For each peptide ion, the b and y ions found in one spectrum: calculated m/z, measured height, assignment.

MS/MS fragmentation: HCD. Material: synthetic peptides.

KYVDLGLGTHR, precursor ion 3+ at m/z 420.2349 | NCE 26
156.593 2 y2 2+
175.119 6 y1
207.116 4 y3 2+
235.627 17 y4 2+
253.634 1 b4 2+
292.166 13 b2
292.169 13 y5 2+
310.176 2 b5 2+
312.178 9 y2
320.680 10 y6 2+
338.687 3 b6 2+
377.222 10 y7 2+
391.234 2 b3
395.229 1 b7 2+
413.226 14 y3
423.740 1 b8 2+
434.735 5 y8 2+
470.247 100 y4
484.270 13 y9 2+
506.261 23 b4
542.793 1 b10 2+
565.801 18 y10 2+
583.331 14 y5
619.345 6 b5
640.353 22 y6
676.366 53 b6
753.437 4 y7
789.451 4 b7
846.472 2 b8
868.464 11 y8
967.532 1 y9

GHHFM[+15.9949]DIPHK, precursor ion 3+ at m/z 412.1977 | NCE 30
147.113 24 y1
166.577 1 b3 2+
191.116 7 y3 2+
195.088 32 b2
240.111 6 b4 2+
247.658 8 y4 2+
284.172 21 y2
313.629 14 b5 2+
332.147 29 b3
371.142 52 b6 2+
378.689 4 y6 2+
381.224 100 y3
427.684 16 b7 2+
452.223 7 y7 2+
476.211 4 b8 2+
479.215 18 b4
494.309 8 y4
520.753 18 y8 2+
544.740 4 b9 2+
589.282 2 y9 2+
609.336 16 y5
626.250 4 b5
741.277 28 b6
756.371 3 y6
854.361 14 b7
903.439 1 y7
951.414 1 b8

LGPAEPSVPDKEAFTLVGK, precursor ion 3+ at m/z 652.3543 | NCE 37
147.113 29 y1
171.113 20 b2
204.134 100 y2
268.166 17 b3
303.203 46 y3
339.203 6 b4
416.287 14 y4
468.245 7 b5
496.792 10 y9 2+
517.334 17 y5
554.306 4 y10 2+
602.832 54 y11 2+
652.366 21 y12 2+
664.403 18 y6
695.882 3 y13 2+
735.440 24 y7
744.409 55 y14 2+
808.930 5 y15 2+
844.449 10 y16 2+
864.483 23 y8
921.486 5 y18 2+
992.578 15 y9
1107.604 9 y10
1204.657 68 y11
1390.758 4 y13
1487.810 12 y14

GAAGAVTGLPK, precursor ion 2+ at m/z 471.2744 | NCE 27
129.066 88 b2
147.113 6 y1
200.103 59 b3
244.166 100 y2
257.124 29 b4
307.697 5 y6 2+
328.162 32 b5
343.216 8 y7 2+
357.250 6 y3
371.727 7 y8 2+
407.245 29 y9 2+
414.271 27 y4
427.230 8 b6
442.764 2 y10 2+
515.319 75 y5
528.278 2 b7
585.299 2 b8
614.387 73 y6
685.424 36 y7
698.383 4 b9
742.446 98 y8
813.483 45 y9

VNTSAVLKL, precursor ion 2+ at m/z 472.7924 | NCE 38
132.102 16 y1
214.119 60 b2
236.678 1 y4 2+
260.197 100 y2
315.166 10 b3
373.281 41 y3
472.349 15 y4
473.235 20 b5
543.386 18 y5
630.419 16 y6
731.466 18 y7
845.509 15 y8

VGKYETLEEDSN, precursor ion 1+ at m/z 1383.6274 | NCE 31
285.192 29 b3
448.255 51 b4
577.298 91 b5
678.346 55 b6
791.430 100 b7
920.472 78 b8
1049.515 47 b9
1164.542 75 b10
1251.574 31 b11

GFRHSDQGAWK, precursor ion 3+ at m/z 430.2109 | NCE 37
147.113 100 y1
205.097 13 b2
249.632 32 b4 2+
293.148 32 b5 2+
333.192 67 y2
350.662 92 b6 2+
361.198 93 b3
404.229 11 y3
414.691 40 b7 2+
443.202 83 b8 2+
461.251 32 y4
464.717 9 y8 2+
478.720 5 b9 2+
498.257 52 b4
542.768 2 y9 2+
585.289 14 b5
589.309 6 y5
700.316 100 b6
704.336 5 y6
791.368 4 y7
828.375 6 b7
885.396 26 b8
928.427 55 y8
956.433 16 b9

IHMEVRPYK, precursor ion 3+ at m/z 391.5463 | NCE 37
147.113 49 y1
204.118 2 y3 2+
251.150 76 b2
310.176 28 y2
331.703 17 y5 2+
382.191 15 b3
396.224 4 y6 2+
407.229 54 y3
432.231 5 b7 2+
461.744 10 y7 2+
530.274 9 y8 2+
563.330 24 y4
662.398 88 y5
791.441 100 y6
922.482 66 y7

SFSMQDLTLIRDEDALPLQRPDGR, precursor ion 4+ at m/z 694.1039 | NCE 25
175.119 1 y1
232.140 9 y2
235.108 28 b2
322.140 13 b3
444.220 1 y4
453.180 2 b4
469.762 1 y8 2+
526.304 1 y9 2+
546.617 5 y14 3+
561.823 6 y10 2+
581.239 1 b5
584.311 4 y15 3+
619.336 2 y11 2+
622.006 5 y16 3+
655.689 12 y17 3+
683.857 1 y12 2+
693.383 10 y18 3+
696.266 1 b6
731.726 24 y19 3+
741.371 1 y13 2+
774.412 42 y20 3+
809.350 1 b7
818.092 22 y21 3+
819.421 2 y14 2+
847.103 100 y22 3+
848.092 41 b22 3+
896.125 1 y23 3+